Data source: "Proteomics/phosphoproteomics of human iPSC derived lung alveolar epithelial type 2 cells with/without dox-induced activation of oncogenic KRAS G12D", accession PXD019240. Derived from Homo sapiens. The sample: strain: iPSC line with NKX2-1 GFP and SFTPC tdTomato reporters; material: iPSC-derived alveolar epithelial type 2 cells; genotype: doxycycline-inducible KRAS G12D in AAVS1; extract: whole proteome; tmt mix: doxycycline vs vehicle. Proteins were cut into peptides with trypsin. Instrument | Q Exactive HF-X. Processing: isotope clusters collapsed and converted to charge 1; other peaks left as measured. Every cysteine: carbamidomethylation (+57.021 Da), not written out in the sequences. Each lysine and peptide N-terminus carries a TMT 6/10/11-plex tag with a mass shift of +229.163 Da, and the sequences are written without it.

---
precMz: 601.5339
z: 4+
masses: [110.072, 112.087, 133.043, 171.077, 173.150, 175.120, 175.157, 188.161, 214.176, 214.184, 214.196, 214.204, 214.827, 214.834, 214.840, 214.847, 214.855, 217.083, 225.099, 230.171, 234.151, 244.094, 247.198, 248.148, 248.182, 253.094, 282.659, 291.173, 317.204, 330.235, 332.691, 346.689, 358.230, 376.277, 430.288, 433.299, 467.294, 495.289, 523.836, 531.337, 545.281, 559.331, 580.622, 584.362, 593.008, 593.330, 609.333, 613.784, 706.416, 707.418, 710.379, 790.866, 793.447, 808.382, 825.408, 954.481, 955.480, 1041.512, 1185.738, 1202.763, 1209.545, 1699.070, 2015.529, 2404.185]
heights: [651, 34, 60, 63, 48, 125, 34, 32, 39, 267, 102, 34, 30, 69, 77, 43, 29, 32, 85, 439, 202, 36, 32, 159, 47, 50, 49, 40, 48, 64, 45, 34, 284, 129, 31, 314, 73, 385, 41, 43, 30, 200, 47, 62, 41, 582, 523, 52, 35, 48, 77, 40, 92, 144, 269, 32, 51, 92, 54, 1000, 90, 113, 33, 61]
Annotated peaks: 376.277 -> y1 +K | 433.299 -> y2 +G | 593.330 -> y3 +C | 706.416 -> y4 +I | 793.447 -> y5 +S | 358.230 -> b1 +Q | 495.289 -> b2 +H | 248.148 -> b2^2 | 609.333 -> b3 +N | 710.379 -> b4 +T | 825.408 -> b5 +D | 613.784 -> b10^2 | 346.689 -> b4-H2O^2 | 808.382 -> b5-NH3 | 1209.545 -> b10-NH3 | 330.235 -> a1 | 467.294 -> a2 | 217.083 -> internal TD | 225.099 -> internal HS | 244.094 -> internal GAD | 253.094 -> internal DH | 110.072 -> immonium H | 133.043 -> immonium C(cam) | 230.171 -> tag ion
Assignment: QHNTDTGGADHSCSICGK (very high, 99%)
Molecular formula: C90[13C]8H157N29[15N]2O35S2
Calculated monoisotopic mass: 2402.1109 Da
Bonds covered: 11 of 17
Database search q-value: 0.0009
From protein: Ras-responsive element-binding protein 1 (RREB1, Q92766)
Position in protein: 87-104
Order not shown by the fragments: T6-D10, H11-C13